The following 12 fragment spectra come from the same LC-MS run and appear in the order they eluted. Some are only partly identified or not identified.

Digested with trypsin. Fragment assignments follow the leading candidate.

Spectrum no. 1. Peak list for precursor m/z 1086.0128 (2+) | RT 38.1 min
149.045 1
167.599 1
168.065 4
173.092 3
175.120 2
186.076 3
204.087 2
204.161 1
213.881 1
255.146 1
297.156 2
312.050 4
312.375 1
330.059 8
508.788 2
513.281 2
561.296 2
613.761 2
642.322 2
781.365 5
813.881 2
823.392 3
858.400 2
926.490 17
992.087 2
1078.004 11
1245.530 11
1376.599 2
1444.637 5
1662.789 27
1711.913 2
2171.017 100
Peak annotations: 175.120 -> y1 +R, 926.490 -> y8, 513.281 -> b4, 642.322 -> b5 +E, 858.400 -> b7 +SE, 1245.530 -> b11, 1444.637 -> b13 +QA, 255.146 -> y2-NH3, 2171.017 -> p
Interpretation: NRLEESEASNDQAPVQMPR
Confidence in the match: 90%
Alternative assignments: none close
Calculated monoisotopic mass: 2170.0073 Da
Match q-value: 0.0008
Residues the ladder does not order: N1-E4, S6-E7, A8-D11, Q12-A13, P14-P18

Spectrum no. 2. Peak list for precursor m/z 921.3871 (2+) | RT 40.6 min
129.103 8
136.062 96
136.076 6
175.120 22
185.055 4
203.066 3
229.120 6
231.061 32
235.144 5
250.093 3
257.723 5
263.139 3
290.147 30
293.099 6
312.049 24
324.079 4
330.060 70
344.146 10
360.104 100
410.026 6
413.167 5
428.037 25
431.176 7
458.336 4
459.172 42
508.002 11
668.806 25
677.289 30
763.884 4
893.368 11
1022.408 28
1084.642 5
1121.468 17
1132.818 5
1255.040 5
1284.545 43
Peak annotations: 175.120 -> y1 +R, 290.147 -> y2 +D, 677.289 -> y6, 893.368 -> y8 +TD, 1022.408 -> y9 +E, 1121.468 -> y10 +V, 1284.545 -> y11 +Y, 231.061 -> b2 +DD, 360.104 -> b3 +E, 459.172 -> b4 +V, 203.066 -> a2, 431.176 -> a4, 229.120 -> int EV, 235.144 -> int VY-CO, 263.139 -> int VY, 344.146 -> int DEV, 136.076 -> imm. Y
Interpretation: DDEVVYVETDNTGDDR
Confidence in the match: 99%
Alternative assignments: none close
Calculated monoisotopic mass: 1840.7599 Da
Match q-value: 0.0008
Residues the ladder does not order: T9-D10, N11-D14

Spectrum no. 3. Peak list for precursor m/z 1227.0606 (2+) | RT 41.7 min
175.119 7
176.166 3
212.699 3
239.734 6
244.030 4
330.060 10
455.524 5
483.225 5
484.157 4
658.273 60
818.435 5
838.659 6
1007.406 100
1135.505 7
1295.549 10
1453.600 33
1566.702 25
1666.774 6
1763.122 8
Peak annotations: 175.119 -> y1 +R, 658.273 -> y5, 1007.406 -> y8 +PHD, 1135.505 -> y9 +K, 1295.549 -> y10 +C[+57.0215], 1453.600 -> y12 +SA, 1566.702 -> y13 +L, 484.157 -> int C[+57.0215]GHE
Interpretation: LGSESWQVLSAC[+57.0215]KPHDC[+57.0215]GHER
Confidence in the match: 90%
Alternative assignments: none close
Calculated monoisotopic mass: 2452.1012 Da
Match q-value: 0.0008
Residues the ladder does not order: L1-V8, S10-A11, P14-D16, C17-E20

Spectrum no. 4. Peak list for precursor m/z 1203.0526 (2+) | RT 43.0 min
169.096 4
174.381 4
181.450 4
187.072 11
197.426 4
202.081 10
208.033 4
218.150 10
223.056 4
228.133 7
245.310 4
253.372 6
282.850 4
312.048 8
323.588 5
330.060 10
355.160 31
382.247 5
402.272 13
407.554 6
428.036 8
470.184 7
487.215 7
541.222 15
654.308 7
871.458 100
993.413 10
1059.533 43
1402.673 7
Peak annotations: 218.150 -> y2 +AK, 402.272 -> y4 +AI, 871.458 -> y9, 1059.533 -> y11 +ST, 1402.673 -> y14 +DEV, 187.072 -> b2 +DA, 541.222 -> b6-NH3, 169.096 -> int PA, 202.081 -> int NS, 228.133 -> int LN, 355.160 -> int PAAD
Interpretation: DALNSGSAGTEDEVSTPAADDAIAK
Confidence in the match: 90%
Alternative assignments: none close
Calculated monoisotopic mass: 2404.0878 Da
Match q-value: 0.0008
Residues the ladder does not order: D1-A2, L3-E11, D12-V14, S15-T16, P17-D21, A22-I23, A24-K25

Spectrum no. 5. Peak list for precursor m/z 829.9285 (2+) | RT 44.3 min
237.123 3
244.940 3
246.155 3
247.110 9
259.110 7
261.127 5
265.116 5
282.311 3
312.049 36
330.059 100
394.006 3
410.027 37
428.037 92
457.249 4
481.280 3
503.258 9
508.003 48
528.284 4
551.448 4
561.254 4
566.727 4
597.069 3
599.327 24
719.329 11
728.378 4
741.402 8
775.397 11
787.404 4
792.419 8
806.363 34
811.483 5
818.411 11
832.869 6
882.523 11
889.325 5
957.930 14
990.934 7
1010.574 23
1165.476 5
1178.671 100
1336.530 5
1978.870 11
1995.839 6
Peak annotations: 457.249 -> y4, 528.284 -> y5 +A, 599.327 -> y6 +A, 811.483 -> y8 +LV, 882.523 -> y9 +A, 1010.574 -> y11 +GA, 1178.671 -> y13 +PA, 265.116 -> b2 +YT, 247.110 -> b2-H2O, 237.123 -> a2, 481.280 -> int PAGAAL
Interpretation: YTDTPAGAALVAAGPQR
Confidence in the match: 99%
Alternative assignments: none close
Calculated monoisotopic mass: 1657.8424 Da
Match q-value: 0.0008
Residues the ladder does not order: Y1-T2, D3-T4, P5-A6, G7-A8, L10-V11, G14-R17

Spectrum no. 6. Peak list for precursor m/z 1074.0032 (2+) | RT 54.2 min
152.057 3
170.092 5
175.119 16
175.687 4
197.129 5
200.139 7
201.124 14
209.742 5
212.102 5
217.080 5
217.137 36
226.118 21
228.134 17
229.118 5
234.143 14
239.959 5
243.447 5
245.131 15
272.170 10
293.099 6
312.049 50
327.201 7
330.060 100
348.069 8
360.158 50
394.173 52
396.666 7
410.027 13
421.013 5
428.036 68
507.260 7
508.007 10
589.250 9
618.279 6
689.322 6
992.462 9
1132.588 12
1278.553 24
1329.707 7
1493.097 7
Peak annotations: 234.143 -> y2 +SK, 394.173 -> y3 +C[+57.0215], 507.260 -> y4 +I, 992.462 -> y8, 245.131 -> b2 +MI, 360.158 -> b3 +D, 689.322 -> b6 +LSE, 217.137 -> a2
Interpretation: MIDLSEESLHENIEIC[+57.0215]SK
Confidence in the match: 90%
Alternative assignments: none close
Calculated monoisotopic mass: 2145.9922 Da
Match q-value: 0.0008
Residues the ladder does not order: M1-I2, L4-E6, E7-H10, E11-E14, S17-K18

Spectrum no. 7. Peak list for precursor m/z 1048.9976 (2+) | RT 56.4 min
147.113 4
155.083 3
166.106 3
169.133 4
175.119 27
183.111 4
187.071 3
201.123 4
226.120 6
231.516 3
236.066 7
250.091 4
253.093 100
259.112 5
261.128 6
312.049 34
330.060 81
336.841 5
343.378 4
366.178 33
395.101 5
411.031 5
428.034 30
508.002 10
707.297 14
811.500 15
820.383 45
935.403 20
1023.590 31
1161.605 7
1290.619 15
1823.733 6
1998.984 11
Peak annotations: 175.119 -> y1 +R, 707.297 -> y6, 820.383 -> y7 +I, 935.403 -> y8 +D, 1290.619 -> y11 +EII, 253.093 -> b2 +DH, 366.178 -> b3 +L, 183.111 -> int IS-H2O, 201.123 -> int IS
Interpretation: DHLNGNGVEIIDISPMGC[+57.0215]R
Confidence in the match: 90%
Alternative assignments: none close
Calculated monoisotopic mass: 2095.9779 Da
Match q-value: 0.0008
Residues the ladder does not order: D1-H2, N4-V8, E9-I11, S14-C18

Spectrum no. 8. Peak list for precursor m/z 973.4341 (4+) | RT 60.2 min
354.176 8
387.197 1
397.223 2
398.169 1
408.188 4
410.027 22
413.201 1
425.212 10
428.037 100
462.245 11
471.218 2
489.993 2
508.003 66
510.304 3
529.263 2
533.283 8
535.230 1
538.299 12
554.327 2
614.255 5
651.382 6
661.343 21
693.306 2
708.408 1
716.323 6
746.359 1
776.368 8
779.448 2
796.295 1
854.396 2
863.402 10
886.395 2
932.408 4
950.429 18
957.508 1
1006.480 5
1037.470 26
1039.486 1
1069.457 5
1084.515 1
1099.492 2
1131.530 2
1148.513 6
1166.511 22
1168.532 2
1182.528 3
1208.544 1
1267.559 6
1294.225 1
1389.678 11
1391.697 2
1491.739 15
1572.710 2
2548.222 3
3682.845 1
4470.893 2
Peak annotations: 462.245 -> y3 +WTR, 533.283 -> y4 +A, 661.343 -> y5 +Q, 776.368 -> y6 +D, 863.402 -> y7 +S, 950.429 -> y8 +S, 1037.470 -> y9 +S, 1166.511 -> y10 +E, 1267.559 -> y11 +T, 529.263 -> b5, 886.395 -> b8 +NDQ, 1148.513 -> y10-H2O, 398.169 -> b4-H2O, 471.218 -> int QIND, 535.230 -> int YGQW
Interpretation: GETQINDQLTGYGQWEYNVQANNTESSSDQAWTR
Confidence in the match: 90%
Alternative assignments: none close
Calculated monoisotopic mass: 3889.7052 Da
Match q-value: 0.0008
Residues the ladder does not order: G1-I5, N6-Q8, L9-N23, W32-R34

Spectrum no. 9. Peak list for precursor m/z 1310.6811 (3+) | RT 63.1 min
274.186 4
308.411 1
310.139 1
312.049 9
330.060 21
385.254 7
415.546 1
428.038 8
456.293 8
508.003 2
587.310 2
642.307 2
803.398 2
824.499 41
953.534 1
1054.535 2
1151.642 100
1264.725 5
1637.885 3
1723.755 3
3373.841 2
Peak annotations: 385.254 -> y3 +PIR, 456.293 -> y4 +A, 824.499 -> y8, 953.534 -> y9 +E, 1151.642 -> y11 +PT, 1264.725 -> y12 +L, 1637.885 -> y16, 642.307 -> b6
Interpretation: IEVQGDLNNALTQQQGQLDGAVANSTLPTEPATVAPIR
Confidence in the match: 60%
Alternative assignments: none close

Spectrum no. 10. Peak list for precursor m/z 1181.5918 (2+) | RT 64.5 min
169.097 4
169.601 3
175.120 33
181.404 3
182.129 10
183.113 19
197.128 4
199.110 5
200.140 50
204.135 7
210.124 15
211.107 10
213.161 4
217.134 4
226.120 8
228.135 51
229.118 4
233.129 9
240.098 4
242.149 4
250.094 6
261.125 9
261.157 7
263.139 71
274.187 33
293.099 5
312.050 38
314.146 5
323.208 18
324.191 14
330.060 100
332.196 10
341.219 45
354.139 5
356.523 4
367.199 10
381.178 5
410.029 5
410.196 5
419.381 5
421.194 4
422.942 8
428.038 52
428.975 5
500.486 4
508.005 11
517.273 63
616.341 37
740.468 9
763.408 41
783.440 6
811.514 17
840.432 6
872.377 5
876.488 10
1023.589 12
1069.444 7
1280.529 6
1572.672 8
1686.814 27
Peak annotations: 204.135 -> y2 +GK, 332.196 -> y3 +Q, 517.273 -> y5 +GQ, 616.341 -> y6 +V, 763.408 -> y7 +F, 876.488 -> y8 +L, 1686.814 -> y15, 228.135 -> b2 +QV, 341.219 -> b3 +L, 210.124 -> b2-H2O, 211.107 -> b2-NH3, 323.208 -> b3-H2O, 324.191 -> b3-NH3, 200.140 -> a2, 199.110 -> int TP, 213.161 -> int VL, 233.129 -> int PY-CO, 261.125 -> int PY, 314.146 -> int GQQ
Interpretation: QVLFSTPYYDNSALFVGQQGK
Confidence in the match: 90%
Alternative assignments: none close
Calculated monoisotopic mass: 2361.1641 Da
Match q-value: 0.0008
Residues the ladder does not order: Q1-V2, F4-T6, P7-A13, G17-Q18, G20-K21

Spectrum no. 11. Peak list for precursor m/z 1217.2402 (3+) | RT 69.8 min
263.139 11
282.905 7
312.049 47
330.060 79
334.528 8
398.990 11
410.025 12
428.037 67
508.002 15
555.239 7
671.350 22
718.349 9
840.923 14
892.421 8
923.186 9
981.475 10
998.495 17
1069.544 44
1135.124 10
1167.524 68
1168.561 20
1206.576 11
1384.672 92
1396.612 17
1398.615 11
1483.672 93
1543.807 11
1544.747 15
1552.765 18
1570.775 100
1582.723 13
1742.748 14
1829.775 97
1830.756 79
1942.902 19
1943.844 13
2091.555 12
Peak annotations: 671.350 -> y5, 1167.524 -> y9, 1396.612 -> y11 +ND, 1483.672 -> y12 +S, 1582.723 -> y13 +V, 1742.748 -> y14 +C[+57.0215], 1829.775 -> y15 +S, 1942.902 -> y16 +L, 998.495 -> b9, 1069.544 -> b10 +A, 1384.672 -> b13 +ISD, 1570.775 -> b15 +VS, 981.475 -> b9-NH3, 1552.765 -> b15-H2O, 263.139 -> int YV
Interpretation: ENRPGYPAIAISDVSHLSC[+57.0215]VSNDFGYEYVFSR
Confidence in the match: 90%
Alternative assignments: none close
Calculated monoisotopic mass: 3648.6943 Da
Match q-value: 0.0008
Residues the ladder does not order: E1-I9, I11-D13, V14-S15, N22-D23, F24-E27, Y28-R32

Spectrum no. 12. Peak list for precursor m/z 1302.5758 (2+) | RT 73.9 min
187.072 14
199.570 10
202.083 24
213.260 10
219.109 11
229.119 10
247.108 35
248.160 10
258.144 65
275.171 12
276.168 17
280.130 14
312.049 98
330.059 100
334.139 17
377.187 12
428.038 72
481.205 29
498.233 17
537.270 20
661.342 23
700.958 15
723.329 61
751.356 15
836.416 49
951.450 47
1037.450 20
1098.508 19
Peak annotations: 275.171 -> y2 +QK, 537.270 -> y4 +FD, 723.329 -> y6 +GE, 836.416 -> y7 +L, 951.450 -> y8 +D, 1098.508 -> y9 +F, 258.144 -> y2-NH3, 202.083 -> int SGG, 334.139 -> int GEF
Interpretation: GASGGYSVGYDTYDLFDLGEFDQK
Confidence in the match: 90%
Alternative assignments: none close
Calculated monoisotopic mass: 2603.1340 Da
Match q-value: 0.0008
Residues the ladder does not order: G1-L15, G19-E20, F21-D22, Q23-K24